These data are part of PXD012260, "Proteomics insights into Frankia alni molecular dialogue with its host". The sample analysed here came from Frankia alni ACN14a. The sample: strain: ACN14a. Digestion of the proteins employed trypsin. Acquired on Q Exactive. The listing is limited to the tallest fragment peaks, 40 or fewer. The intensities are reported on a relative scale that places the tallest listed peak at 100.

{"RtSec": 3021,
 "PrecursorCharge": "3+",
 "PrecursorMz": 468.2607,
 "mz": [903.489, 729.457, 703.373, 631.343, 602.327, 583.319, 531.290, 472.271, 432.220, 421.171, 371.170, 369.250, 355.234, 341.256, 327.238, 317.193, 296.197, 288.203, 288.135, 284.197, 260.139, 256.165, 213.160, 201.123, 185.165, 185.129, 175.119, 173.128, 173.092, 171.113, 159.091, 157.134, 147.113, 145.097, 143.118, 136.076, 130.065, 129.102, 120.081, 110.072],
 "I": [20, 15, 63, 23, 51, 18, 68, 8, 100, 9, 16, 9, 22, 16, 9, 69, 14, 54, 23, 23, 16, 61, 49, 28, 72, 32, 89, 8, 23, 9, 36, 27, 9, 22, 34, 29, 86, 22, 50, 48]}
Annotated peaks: y1 = 175.119, y3 = 317.193, y4 = 432.220, y5 = 531.290, y6 = 602.327, y7 = 703.373, y9 = 903.489, b2 = 213.160, b3-H2O = 296.197, b5-H2O = 583.319, a2 = 185.165, int. AV-CO = 143.118, int. TA-CO = 145.097, int. AV = 171.113, int. TA = 173.092, int. VT-CO = 173.128, int. VT = 201.123, int. TW-CO = 260.139, int. TW = 288.135, Imm-W = 159.091
Sequence: LVTWTVTAVDAAR (prob. 99%)
Modified residues: none | Chemical formula: C63H103N17O19 | Precursor error: -1.0 ppm | Explained intensity: 59% | Backbone bonds with an ion: 8 of 12 | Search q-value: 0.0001 | Source protein: GP-PDE domain-containing protein (FRAAL5997, Q0RD52) | Residues: 190-202 | Species: Frankia alni | Observed mass: 1401.760 Da | Residues the ladder does not order: L1-V2, T3-W4, T5-V6